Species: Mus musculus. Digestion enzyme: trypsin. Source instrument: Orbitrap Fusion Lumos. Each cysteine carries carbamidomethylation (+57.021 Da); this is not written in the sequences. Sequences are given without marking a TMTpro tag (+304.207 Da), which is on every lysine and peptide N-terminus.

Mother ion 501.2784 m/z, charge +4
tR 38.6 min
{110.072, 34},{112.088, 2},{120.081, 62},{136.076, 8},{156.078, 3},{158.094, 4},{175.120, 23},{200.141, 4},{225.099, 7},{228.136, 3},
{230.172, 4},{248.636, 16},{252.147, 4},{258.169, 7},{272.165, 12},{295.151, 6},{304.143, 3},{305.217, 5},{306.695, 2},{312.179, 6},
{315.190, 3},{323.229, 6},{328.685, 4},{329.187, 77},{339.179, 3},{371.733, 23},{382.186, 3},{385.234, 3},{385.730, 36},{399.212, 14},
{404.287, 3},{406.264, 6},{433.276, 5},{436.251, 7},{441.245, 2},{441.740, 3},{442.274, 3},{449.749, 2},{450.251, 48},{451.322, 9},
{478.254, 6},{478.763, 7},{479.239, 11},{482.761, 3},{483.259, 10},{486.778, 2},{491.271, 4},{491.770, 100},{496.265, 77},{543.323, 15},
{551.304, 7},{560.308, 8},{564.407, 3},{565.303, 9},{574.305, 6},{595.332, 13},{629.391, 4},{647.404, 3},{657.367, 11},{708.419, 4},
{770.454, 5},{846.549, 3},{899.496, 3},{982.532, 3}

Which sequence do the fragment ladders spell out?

Precursor: m/z 501.2784; charge: 4+; neutral mass: 2001.084 Da.

In the y series, reading runs from the C-terminus and begins at water plus a proton (19.018):
y1 175.120: +156.102 = R
y2 312.179: +137.059 = H
y3 399.212: +87.033 = S
y4 496.265: +97.053 = P
y5 595.332: +99.067 = V
y6 708.419: +113.087 = L/I
From the last y ion up to MH+: 1293.67 = a gap, not read here

We read the b series from the N-terminus, starting from a proton (1.007):
b1 406.264: +405.257 = T with the terminal +304.21
b2 543.323: +137.059 = H
b3 657.367: +114.044 = N
b4 770.454: +113.087 = L/I
b5 899.496: +129.042 = E

Given the precursor mass, the b ion at 899.496 and the y ion at 708.419 break bonds that are 395.18 apart: a gap, not read here

Partial sequence: THNLE[395.18]LVPSHR. Read L as L or I.

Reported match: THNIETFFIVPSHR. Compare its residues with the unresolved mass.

395.18 Da is TFF, whose residues add up to 395.185.
Peptide mass: 2001.076 Da (calculated).

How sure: 0.99
Ion assignments: 491.770 b6-H2O^2; 329.187 b3^2; 496.265 y4; 120.081 imm F; 450.251 b5^2; 385.730 b4^2; 110.072 imm H; 175.120 y1; 248.636 y4^2; 543.323 b2; 399.212 y3; 595.332 y5; 272.165 b2^2; 657.367 b3; 479.239 y4-NH3; 565.303 b7-H2O^2; 225.099 internal SH; 574.305 b7^2; 406.264 b1; 312.179 y2; 478.254 y4-H2O; 295.151 y2-NH3; 770.454 b4; 305.217 whole tag; 708.419 y6; 158.094 y1-NH3; 200.141 internal NI-CO; 382.186 y3-NH3; 899.496 b5; 441.740 b5-NH3^2; 228.136 internal NI; 982.532 b6-H2O; 112.088 imm R-NH3; 441.245 b5-H2O^2